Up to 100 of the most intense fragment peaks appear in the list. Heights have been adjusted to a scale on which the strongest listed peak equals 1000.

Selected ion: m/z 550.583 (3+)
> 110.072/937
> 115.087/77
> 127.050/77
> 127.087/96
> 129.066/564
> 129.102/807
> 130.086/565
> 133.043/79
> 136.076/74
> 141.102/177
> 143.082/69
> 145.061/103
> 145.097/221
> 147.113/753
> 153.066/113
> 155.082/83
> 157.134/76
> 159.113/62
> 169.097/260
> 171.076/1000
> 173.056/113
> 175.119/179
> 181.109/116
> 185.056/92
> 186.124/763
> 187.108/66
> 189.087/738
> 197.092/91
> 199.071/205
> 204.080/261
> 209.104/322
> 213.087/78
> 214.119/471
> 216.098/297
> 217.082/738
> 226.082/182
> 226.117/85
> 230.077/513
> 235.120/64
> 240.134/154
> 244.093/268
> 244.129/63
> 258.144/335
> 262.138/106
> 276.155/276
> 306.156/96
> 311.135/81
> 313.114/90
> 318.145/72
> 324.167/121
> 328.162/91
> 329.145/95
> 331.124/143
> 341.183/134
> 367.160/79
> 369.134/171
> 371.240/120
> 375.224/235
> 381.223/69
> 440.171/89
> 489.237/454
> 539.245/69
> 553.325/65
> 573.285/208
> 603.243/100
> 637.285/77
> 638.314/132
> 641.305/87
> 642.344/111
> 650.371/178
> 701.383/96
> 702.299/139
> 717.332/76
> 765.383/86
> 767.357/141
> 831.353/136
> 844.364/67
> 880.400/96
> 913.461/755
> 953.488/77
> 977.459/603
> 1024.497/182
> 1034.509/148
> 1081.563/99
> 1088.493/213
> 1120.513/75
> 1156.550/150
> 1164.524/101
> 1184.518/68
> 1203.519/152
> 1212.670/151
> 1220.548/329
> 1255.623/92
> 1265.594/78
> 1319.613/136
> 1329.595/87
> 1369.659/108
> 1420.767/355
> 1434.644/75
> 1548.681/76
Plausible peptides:
1) TDNVNEPDKM(+15.99)DVEK, probability 99%
Calculated mass: 1648.7250 Da | Share of listed intensity explained: 43% | Backbone bonds with an ion: 11 of 13 | Protein: E3 ubiquitin-protein ligase UBR7 (LOC118265343, A0A9R0CYQ5) | Measured neutral mass: 1648.727 Da | Order taken from the database: N5-E6, M10-D11
Explained peaks:
y1 147.113
y2 276.155
y3 375.224
y5 637.285
y6 765.383
y7 880.400
y8 977.459
y8++ 489.237
y10 1220.548
y11 1319.613
y12++ 717.332
y13 1548.681
b2 217.082
b3 331.124
y1-H2O 129.102
y1-NH3 130.086
y2-H2O 258.144
y5-CH4SO 573.285
y6-CH4SO 701.383
y8-CH4SO 913.461
y9-H2O 1088.493
y10-CH4SO 1156.550
y10-NH3 1203.519
y11-CH4SO 1255.623
y12-CH4SO 1369.659
b2-H2O 199.071
b3-H2O 313.114
a2 189.087
int NVN 328.162
int DNV 329.145
int PDK 341.183
int PDKM(+15.99)D 603.243

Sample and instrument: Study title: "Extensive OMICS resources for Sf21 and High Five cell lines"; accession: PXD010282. Species in the dataset: Spodoptera frugiperda and Trichoplusia ni. Conditions of this sample: strain: Sf21; material: cells; extract: tryptic peptides, high pH reversed-phase prefractionated; method: MaxQuant Andromeda peak list, HCD FTMS. Digested with trypsin. Fragments with a clear isotope pattern were recalculated as singly charged ions.